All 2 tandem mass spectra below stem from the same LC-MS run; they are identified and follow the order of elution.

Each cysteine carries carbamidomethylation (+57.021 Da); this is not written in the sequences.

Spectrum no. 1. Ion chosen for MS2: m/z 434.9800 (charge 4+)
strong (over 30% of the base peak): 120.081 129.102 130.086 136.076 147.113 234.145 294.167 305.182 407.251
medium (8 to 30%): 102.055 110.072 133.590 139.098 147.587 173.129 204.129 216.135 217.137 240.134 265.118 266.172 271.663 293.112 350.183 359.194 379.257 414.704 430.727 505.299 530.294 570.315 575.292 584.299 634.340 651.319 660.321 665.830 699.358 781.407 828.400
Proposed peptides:
1. RHLYEEKFESIASK (99%)
Calculated monoisotopic mass: 1735.8893 Da
Precursor mass error: +0.9 ppm
Bond coverage: 12 of 13
Protein match: Histone-lysine N-methyltransferase SETD2 (SETD2, Q9BYW2)
Protein's organism: Homo sapiens
Annotated peaks: 102.055 is imm. E | 110.072 is imm. H | 120.081 is imm. F | 129.102 is y(1)-H2O | 130.086 is y(1)-NH3 | 136.076 is imm. Y | 147.113 is y(1) | 147.587 is b(2)++ | 204.129 is b(3)++ | 216.135 is y(2)-H2O | 234.145 is y(2) | 265.118 is internal YE-CO | 266.172 is a(2) | 293.112 is internal YE | 294.167 is b(2) | 305.182 is y(3) | 350.183 is b(5)++ | 359.194 is internal SIAS | 379.257 is a(3) | 407.251 is b(3) | 414.704 is b(6)++ | 430.727 is parent-NH3++++ | 505.299 is y(5) | 570.315 is b(4) | 575.292 is y(10)-H2O++ | 584.299 is y(10)++ | 634.340 is y(6) | 651.319 is b(10)-H2O++ | 660.321 is b(10)++ | 665.830 is y(11)++ | 699.358 is b(5) | 781.407 is y(7) | 828.400 is b(6)

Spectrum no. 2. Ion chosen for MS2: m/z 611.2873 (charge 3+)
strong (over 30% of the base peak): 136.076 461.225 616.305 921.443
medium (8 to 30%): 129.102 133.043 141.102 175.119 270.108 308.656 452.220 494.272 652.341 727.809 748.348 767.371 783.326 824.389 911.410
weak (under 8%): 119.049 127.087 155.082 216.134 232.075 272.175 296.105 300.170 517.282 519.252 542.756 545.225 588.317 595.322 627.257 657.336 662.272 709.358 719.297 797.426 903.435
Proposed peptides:
1. SKAMVACYPGN[Deamidated]GTGYVR (99%)
Calculated monoisotopic mass: 1830.8393 Da
Precursor mass error: +0.4 ppm
Bond coverage: 11 of 16
Protein match: Prolyl hydroxylase EGLN3 (EGLN3, Q9H6Z9)
Protein's organism: Homo sapiens
Annotated peaks: 127.087 is internal PG-CO | 133.043 is imm. C(cam) | 136.076 is imm. Y | 155.082 is internal PG | 175.119 is y(1) | 216.134 is b(2) | 232.075 is internal AC | 270.108 is internal PGN[Deamidated] | 452.220 is y(9)-H2O++ | 461.225 is y(9)++ | 494.272 is y(4) | 517.282 is b(5) | 542.756 is y(10)++ | 588.317 is b(6) | 595.322 is y(5) | 652.341 is y(6) | 748.348 is b(7) | 767.371 is y(7) | 824.389 is y(8) | 903.435 is y(9)-H2O | 911.410 is b(8) | 921.443 is y(9)

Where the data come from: Sample organism: Homo sapiens. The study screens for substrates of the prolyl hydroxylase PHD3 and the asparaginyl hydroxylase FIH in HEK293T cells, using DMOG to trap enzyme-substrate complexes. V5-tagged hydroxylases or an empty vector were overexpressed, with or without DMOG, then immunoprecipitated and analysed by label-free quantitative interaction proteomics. Recorded for this sample: strain: HEK293T; medium: DMEM with 10% fetal calf serum and 2 mM glutamine; method: Q Exactive, HCD, label-free. Enzymatic digestion was performed using trypsin. The spectra were recorded with HCD fragmentation.